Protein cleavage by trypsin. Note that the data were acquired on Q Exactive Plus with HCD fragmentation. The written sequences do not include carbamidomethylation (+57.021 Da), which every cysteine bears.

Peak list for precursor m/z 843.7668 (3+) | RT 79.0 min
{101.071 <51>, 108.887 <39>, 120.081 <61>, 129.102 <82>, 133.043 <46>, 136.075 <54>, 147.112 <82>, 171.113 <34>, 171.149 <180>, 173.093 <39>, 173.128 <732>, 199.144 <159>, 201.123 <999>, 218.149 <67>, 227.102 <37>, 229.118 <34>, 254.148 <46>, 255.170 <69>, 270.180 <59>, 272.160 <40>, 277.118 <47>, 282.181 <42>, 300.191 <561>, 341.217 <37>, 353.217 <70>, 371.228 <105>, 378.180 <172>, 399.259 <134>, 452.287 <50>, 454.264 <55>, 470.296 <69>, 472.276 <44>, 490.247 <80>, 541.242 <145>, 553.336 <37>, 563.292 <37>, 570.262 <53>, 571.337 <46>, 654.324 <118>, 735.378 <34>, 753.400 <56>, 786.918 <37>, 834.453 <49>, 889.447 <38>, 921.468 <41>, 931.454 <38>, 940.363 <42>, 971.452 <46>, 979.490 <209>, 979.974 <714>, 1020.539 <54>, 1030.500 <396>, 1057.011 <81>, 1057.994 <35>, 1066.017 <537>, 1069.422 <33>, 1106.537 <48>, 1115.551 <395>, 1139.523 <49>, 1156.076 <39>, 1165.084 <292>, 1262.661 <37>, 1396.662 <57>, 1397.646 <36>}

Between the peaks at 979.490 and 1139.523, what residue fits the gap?
It works out to 160.033, which fits cysteine (C) with carbamidomethylation (residue mass 160.031).

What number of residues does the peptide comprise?
Residues: 23.

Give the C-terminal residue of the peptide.
Residue: lysine (K).

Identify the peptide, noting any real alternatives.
{"TVVVATPPRPDGSICPEVLYCAK": "99%"}

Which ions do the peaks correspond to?
y1 (147.112); y2 (218.149); y3 (378.180); y4 (541.242); y5 (654.324); y6 (753.400); y8 (979.490); y8^2 (490.247); y9 (1139.523); y9^2 (570.262); y12 (1396.662); y16^2 (931.454); y17^2 (979.974); y18^2 (1030.500); y19^2 (1066.017); y20^2 (1115.551); y21^2 (1165.084); b2 (201.123); b3 (300.191); b4 (399.259); b5 (470.296); y1-H2O (129.102); y17-NH3^2 (971.452); y19-H2O^2 (1057.011); y20-H2O^2 (1106.537); y21-H2O^2 (1156.076); b3-H2O (282.181); b5-H2O (452.287); b6-H2O (553.336); a2 (173.128); int. VA (171.113); int. VV-CO (171.149); int. AT (173.093); int. VV (199.144); int. PE (227.102); int. EV (229.118); int. VAT-H2O (254.148); int. VVA (270.180); int. VAT (272.160); int. VVAT (371.228); int. PPRPD (563.292); imm(C(cam)) (133.043); imm(Y) (136.075)